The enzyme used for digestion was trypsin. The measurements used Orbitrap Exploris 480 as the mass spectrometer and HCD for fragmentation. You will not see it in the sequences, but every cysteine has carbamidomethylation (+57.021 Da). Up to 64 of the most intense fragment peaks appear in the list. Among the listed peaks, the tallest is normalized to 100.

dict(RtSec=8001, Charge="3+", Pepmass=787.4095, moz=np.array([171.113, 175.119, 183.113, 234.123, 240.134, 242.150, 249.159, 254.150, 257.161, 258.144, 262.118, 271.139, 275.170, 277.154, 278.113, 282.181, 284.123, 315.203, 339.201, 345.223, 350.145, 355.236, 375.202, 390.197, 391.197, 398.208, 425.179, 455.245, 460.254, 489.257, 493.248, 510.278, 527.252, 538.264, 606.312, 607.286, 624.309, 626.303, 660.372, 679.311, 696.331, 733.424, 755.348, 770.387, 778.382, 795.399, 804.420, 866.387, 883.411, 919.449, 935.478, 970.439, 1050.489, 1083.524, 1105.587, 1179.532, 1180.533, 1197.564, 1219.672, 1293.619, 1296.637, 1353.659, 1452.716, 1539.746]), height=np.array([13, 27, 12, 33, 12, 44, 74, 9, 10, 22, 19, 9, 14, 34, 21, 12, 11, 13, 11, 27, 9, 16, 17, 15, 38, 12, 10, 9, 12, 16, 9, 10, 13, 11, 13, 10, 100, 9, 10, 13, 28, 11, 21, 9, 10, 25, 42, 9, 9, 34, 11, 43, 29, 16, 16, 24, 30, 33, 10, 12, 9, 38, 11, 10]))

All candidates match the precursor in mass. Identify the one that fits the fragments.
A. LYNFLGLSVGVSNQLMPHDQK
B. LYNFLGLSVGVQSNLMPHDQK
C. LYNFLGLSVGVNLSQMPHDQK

(C)
Ion matches (b and y): 14 for A, 14 for B and 17 for C.

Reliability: 99%
What each peak is: 171.113 = int LG, 234.123 = int NF-CO, 249.159 = a2, 257.161 = y2-H2O, 258.144 = y2-NH3, 262.118 = int NF, 271.139 = int GVN, 275.170 = y2, 277.154 = b2, 278.113 = int YN, 350.145 = int PHD, 375.202 = int NFL, 390.197 = y3, 391.197 = b3, 425.179 = int YNF, 527.252 = y4, 538.264 = b4, 607.286 = y5-NH3, 624.309 = y5, 755.348 = y6, 770.387 = y14++, 804.420 = b7-NH3, 866.387 = y7-NH3, 883.411 = y7, 970.439 = y8, 1083.524 = y9, 1180.533 = y10-NH3, 1197.564 = y10, 1296.637 = y11, 1353.659 = y12, 1452.716 = y13, 1539.746 = y14
Probable co-eluting peptide: QNPADVAVLSALEMDGSTVDAVR [z=3] - 175.119 = y1, 345.223 = y3, 460.254 = y4, 696.331 = b7, 795.399 = b8, 919.449 = y9, 1050.489 = y10, 1179.532 = y11